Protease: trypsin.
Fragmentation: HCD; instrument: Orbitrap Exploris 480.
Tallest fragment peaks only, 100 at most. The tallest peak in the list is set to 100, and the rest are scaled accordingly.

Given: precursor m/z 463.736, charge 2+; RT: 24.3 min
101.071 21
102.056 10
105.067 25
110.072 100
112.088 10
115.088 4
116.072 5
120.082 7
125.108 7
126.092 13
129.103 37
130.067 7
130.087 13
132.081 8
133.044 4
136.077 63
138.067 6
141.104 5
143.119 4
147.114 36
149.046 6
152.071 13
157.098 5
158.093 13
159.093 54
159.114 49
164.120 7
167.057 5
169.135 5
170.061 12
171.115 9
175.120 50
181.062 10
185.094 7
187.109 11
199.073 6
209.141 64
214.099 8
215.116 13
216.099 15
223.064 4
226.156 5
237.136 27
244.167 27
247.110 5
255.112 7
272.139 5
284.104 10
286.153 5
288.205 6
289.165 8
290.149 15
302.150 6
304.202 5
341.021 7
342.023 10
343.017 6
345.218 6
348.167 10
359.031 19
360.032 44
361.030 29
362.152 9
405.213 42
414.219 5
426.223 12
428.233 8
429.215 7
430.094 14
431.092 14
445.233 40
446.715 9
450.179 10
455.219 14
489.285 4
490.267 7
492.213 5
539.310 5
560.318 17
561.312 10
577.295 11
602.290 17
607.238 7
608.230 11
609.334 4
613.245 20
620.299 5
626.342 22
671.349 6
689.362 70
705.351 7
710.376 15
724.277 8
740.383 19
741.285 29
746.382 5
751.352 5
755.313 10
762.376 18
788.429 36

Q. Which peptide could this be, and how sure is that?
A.
- WNSIHNR (0.99)

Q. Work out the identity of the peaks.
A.
| m/z | ion |
|---|---|
| 110.07 | imm. H |
| 159.09 | imm. W |
| 175.12 | y1 |
| 626.34 | y5 |
| 740.38 | y6 |
| 455.22 | precursor-17^2 |
| 158.09 | y1-17 |
| 426.22 | y3 |
| 112.09 | imm. R-17 |
| 284.10 | b2-17 |
| 289.17 | y2 |
| 539.31 | y4 |
| 620.30 | b5-18 |
| 272.14 | y2-17 |
Probably mixed in: HVEAGLGSR, charge 2, m/z 463.25; its peaks: b2 237.14, y5 489.29, y6 560.32, y7 689.36, y8 788.43